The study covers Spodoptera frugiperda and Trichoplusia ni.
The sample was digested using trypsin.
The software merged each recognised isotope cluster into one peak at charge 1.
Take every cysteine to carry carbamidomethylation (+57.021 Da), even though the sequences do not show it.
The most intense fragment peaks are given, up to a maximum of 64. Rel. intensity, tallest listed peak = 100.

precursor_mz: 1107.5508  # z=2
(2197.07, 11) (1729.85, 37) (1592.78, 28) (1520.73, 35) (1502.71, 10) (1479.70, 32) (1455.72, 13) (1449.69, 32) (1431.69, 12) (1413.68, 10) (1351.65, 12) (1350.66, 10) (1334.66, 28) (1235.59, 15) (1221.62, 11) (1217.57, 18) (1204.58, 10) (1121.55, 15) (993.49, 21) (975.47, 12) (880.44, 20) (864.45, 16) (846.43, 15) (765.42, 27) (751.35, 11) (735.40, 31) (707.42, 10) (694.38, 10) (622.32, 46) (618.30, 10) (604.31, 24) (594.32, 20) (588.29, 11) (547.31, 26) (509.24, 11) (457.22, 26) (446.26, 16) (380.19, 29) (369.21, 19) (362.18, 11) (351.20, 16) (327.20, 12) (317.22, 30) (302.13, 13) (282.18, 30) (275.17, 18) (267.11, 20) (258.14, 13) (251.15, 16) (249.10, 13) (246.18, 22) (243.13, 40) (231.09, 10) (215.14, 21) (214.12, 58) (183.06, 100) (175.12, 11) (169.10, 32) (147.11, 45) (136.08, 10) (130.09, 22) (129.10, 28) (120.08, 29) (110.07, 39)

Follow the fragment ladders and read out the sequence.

The 2+ precursor at m/z 1107.5508 corresponds to a neutral mass of 2213.087 Da.

y series (read from the C-terminus; start 19.018, water plus a proton):
y1 147.11: +128.09 = K
y2 246.18: +99.07 = V
y3 317.22: +71.04 = A
y4 446.26: +129.04 = E
y5 547.31: +101.05 = T
y6 694.38: +147.07 = F
y7 765.42: +71.04 = A
y8 880.44: +115.02 = D
y? 1221.62: +341.18 = an open gap
y? 1350.66: +129.04 = E
y? 1479.70: +129.04 = E
y? 1592.78: +113.08 = L/I
y? 1729.85: +137.07 = H
From the last y ion to the whole peptide (MH+): 484.24 = an open gap

The b series goes from the N-terminus, and its starting value is a proton (1.007):
b2 243.13: +242.12 = a gap that could be E + L/I, or K + N
b? 622.32: +379.19 = an open gap
b? 735.40: +113.08 = L/I
b? 864.45: +129.05 = E
b? 993.49: +129.04 = E
b? 1121.55: +128.06 = Q
b? 1235.59: +114.04 = N
b? 1334.66: +99.07 = V
b? 1449.69: +115.03 = D
b? 1520.73: +71.04 = A

Joining the ladders at b 243.13 and y 1729.85: 242.12 = a gap that could be E + L/I, or K + N

From these steps alone: [242.12 Da][242.12 Da]HLEEQNVDAFTEAVK. L stands for leucine or isoleucine, which have the same mass.

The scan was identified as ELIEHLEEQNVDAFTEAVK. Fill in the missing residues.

Gap 242.12 -> EL (242.127)
Gap 242.12 -> IE (242.127)
The whole peptide comes to 2213.085 Da, against 2213.087 measured.

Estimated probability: 0.99
Interpreted peaks: 214.12 is int. NV, 622.32 is b5, 147.11 is y1, 243.13 is b2, 110.07 is immonium H, 1729.85 is y15, 1520.73 is b13, 1479.70 is y13, 1449.69 is b12, 735.40 is b6, 317.22 is y3, 120.08 is immonium F, 380.19 is int. IEH, 1592.78 is y14, 1334.66 is b11, 129.10 is y1-H2O, 765.42 is y7, 547.31 is y5, 604.31 is b5-H2O, 130.09 is y1-NH3, 246.18 is y2, 993.49 is b8, 215.14 is a2, 594.32 is a5, 267.11 is int. EH, 880.44 is y8, 1217.57 is b10-H2O, 864.45 is b7, 446.26 is y4, 251.15 is int. HL, 1235.59 is b10, 1121.55 is b9, 846.43 is b7-H2O, 249.10 is int. EH-H2O, 302.13 is int. TEA, 975.47 is b8-H2O, 509.24 is int. EHLE, 1221.62 is y11, 362.18 is int. IEH-H2O, 618.30 is b10++, 1502.71 is b13-H2O, 1204.58 is y11-NH3, 1350.66 is y12, 694.38 is y6